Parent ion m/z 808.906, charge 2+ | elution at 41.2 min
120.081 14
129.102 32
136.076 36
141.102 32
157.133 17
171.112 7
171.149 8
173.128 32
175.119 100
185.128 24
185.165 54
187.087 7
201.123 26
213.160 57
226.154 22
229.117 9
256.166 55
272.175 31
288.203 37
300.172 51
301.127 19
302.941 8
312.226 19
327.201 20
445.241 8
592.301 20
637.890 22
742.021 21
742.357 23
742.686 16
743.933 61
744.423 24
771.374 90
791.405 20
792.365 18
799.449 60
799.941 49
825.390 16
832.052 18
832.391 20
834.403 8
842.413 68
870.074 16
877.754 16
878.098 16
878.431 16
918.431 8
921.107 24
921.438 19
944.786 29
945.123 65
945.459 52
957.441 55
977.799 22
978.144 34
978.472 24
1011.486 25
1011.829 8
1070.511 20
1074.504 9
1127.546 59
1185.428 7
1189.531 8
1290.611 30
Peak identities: imm(Y) (136.08), a2 (157.13), y1 (175.12), b2 (185.13), b3 (256.17), b4 (327.20), y9 (771.37), y10-NH3 (825.39), y10 (842.41), y11 (957.44), y13 (1127.55), y14 (1290.61)
Match: ALAAYGLDAPAAGAGGDR
P(correct): 99%
Modified residues: none | Formula: C69H109N21O24 | Explained intensity: 31% | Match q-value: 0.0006 | Protein: Proteasome accessory factor C (FRAAL2881, Q0RLS9) | Location: 313-330 | Protein's organism: Frankia alni | Order taken from the database: A1-L2, G6-L7, P10-D17

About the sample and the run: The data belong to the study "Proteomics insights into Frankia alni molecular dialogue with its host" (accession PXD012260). Source species: Frankia alni ACN14a. Experimental condition: strain: ACN14a. Proteins were proteolysed with trypsin. Recorded on Q Exactive.